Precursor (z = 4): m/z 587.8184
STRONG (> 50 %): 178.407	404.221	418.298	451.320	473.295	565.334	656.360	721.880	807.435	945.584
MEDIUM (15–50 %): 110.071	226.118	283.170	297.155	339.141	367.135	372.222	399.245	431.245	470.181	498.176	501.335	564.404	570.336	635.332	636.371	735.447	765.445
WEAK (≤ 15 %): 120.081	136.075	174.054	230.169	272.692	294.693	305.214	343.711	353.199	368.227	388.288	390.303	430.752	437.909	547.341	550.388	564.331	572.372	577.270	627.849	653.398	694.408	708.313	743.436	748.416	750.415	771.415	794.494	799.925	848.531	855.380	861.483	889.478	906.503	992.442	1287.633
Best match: (+304.21)-LM(+15.99)ANGVMGDGHPLFHK(+304.21)
Confidence in the match: 99%
Mods: a TMTpro tag on the N-terminus, oxidation on M2 and a TMTpro tag on K16; Chemical formula: C92[13C]14H168N24[15N]4O27S2; Cleavages seen: 14 of 15; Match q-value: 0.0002; From protein: Chromodomain-helicase-DNA-binding protein 8 (CHD8, Q9HCK8); Protein positions: 2270-2285
Explained peaks:
m/z 451.320: y(1)
m/z 294.693: y(2)²⁺
m/z 735.447: y(3)
m/z 368.227: y(3)²⁺
m/z 848.531: y(4)
m/z 945.584: y(5)
m/z 473.295: y(5)²⁺
m/z 570.336: y(7)²⁺
m/z 627.849: y(8)²⁺
m/z 656.360: y(9)²⁺
m/z 437.909: y(9)³⁺
m/z 721.880: y(10)²⁺
m/z 771.415: y(11)²⁺
m/z 799.925: y(12)²⁺
m/z 418.298: b(1)
m/z 565.334: b(2)
m/z 636.371: b(3)
m/z 750.415: b(4)
m/z 807.435: b(5)
m/z 906.503: b(6)
m/z 501.335: b(2)-CH4SO
m/z 572.372: b(3)-CH4SO
m/z 743.436: b(5)-CH4SO
m/z 889.478: b(6)-NH3
m/z 390.303: a(1)
m/z 367.135: internal GDGH
m/z 110.071: imm(H)
m/z 120.081: imm(F)
m/z 305.214: tag ion

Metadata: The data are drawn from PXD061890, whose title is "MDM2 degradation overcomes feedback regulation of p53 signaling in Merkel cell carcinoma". The sample was taken from Homo sapiens. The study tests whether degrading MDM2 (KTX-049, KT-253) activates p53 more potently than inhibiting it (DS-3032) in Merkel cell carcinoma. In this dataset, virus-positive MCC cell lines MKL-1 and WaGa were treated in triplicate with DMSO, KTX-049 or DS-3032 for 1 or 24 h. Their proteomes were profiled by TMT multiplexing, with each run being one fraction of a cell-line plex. Proteins were proteolysed with trypsin. The spectra come from Orbitrap Fusion Lumos, and fragmentation was by HCD.